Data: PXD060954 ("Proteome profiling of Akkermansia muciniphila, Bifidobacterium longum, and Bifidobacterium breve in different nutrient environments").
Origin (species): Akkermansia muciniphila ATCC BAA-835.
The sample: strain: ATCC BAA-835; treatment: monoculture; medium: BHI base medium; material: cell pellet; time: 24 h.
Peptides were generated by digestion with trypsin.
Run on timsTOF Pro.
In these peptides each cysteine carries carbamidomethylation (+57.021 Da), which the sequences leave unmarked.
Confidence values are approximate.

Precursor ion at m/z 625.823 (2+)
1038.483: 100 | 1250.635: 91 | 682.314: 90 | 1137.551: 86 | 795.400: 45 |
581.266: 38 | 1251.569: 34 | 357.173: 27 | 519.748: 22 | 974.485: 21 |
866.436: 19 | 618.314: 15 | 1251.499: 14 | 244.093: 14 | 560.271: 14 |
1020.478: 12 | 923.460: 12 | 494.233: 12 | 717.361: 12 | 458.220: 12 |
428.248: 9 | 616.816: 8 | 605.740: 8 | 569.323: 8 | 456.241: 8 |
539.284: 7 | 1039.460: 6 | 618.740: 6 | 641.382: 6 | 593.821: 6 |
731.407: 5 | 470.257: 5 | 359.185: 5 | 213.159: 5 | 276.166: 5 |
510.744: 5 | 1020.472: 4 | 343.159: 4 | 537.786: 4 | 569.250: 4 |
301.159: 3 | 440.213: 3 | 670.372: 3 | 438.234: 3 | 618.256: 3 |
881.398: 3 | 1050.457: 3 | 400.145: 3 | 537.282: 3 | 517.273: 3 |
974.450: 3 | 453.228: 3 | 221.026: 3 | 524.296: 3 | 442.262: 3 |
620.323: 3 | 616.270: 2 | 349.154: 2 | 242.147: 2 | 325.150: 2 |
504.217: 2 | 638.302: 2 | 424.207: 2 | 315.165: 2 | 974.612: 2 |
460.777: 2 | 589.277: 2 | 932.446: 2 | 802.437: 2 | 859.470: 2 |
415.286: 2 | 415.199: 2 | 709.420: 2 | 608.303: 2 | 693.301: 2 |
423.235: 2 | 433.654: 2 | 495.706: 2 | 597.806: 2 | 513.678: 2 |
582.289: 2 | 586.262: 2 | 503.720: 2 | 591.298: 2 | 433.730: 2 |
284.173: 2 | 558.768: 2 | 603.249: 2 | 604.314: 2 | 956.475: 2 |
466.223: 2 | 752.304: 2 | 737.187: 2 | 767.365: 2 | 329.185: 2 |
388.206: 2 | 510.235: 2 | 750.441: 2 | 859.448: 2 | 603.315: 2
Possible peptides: {"IVN[Deamidated]GALTSAM[Oxidation]TR": "99%"}
Elemental formula: C51H91N15O19S
Theoretical neutral mass: 1249.6336 Da
Matched intensity: 73%
Bond coverage: 9 of 11
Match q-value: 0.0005
Precursor neutral mass: 1249.631 Da
Residues the ladder does not order: A9-M10, T11-R12
Peak assignments:
b2	213.159
int(GAL)	242.147
int(N[Deamidated]GA)	244.093
y2	276.166
int(VN[Deamidated]GA)	343.159
int(N[Deamidated]GAL)	357.173
a5	428.248
y8²⁺	433.730
b5-H2O	438.234
y9-H2O²⁺	453.228
b5	456.241
y4	494.233
y10-H2O²⁺	510.744
y5-CH4SO	517.273
y10²⁺	519.748
y11-H2O²⁺	560.271
b6	569.323
y5	581.266
prec-CH4SO²⁺	593.821
prec-H2O²⁺	616.816
y6-CH4SO	618.314
b7	670.372
y6	682.314
y7	795.400
y8-CH4SO	802.437
y8	866.436
y9	923.460
y10-CH4SO	974.485
y10-H2O	1020.478
y10	1038.483
y11	1137.551
prec	1250.635